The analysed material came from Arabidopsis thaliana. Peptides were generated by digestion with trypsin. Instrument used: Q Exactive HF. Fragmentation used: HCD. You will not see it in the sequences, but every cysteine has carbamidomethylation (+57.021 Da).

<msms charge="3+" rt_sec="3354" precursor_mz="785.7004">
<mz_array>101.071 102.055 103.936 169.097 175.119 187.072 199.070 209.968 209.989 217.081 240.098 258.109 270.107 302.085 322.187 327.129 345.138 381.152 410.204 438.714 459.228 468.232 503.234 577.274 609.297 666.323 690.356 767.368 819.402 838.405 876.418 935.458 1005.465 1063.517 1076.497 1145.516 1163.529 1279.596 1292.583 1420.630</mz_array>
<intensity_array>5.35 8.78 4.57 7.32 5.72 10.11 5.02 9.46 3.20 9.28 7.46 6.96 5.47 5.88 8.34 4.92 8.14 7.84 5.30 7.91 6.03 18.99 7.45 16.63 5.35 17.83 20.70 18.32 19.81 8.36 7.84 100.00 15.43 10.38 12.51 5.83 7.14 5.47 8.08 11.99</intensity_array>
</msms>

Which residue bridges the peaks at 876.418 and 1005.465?
With a residue mass of 129.043, glutamate (E) matches the gap of 129.047.

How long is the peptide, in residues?
Residue count: 22.

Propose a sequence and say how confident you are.
HQDPVLEGEASEQPATGGTEFR, probability 0.99

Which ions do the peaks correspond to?
101.071 imm(Q), 102.055 imm(E), 169.097 int PA, 175.119 y1, 187.072 int EG, 199.070 int SE-H2O, 217.081 int SE, 240.098 int EQ-H2O, 258.109 int EQ, 322.187 y2, 327.129 int SEQ-H2O, 345.138 int SEQ, 381.152 b3, 410.204 b7²⁺, 438.714 b8²⁺, 459.228 y9-H2O²⁺, 468.232 y9²⁺, 503.234 b9²⁺, 577.274 b5, 609.297 y5, 666.323 y6, 690.356 b6, 767.368 y7, 819.402 b7, 838.405 y8, 876.418 b8, 935.458 y9, 1005.465 b9, 1063.517 y10, 1076.497 b10, 1145.516 b11-H2O, 1163.529 b11, 1279.596 y12, 1292.583 b12, 1420.630 b13

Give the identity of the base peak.
mz=935.458; ion=y9; description=the last 9 residues (PATGGTEFR), charge 1+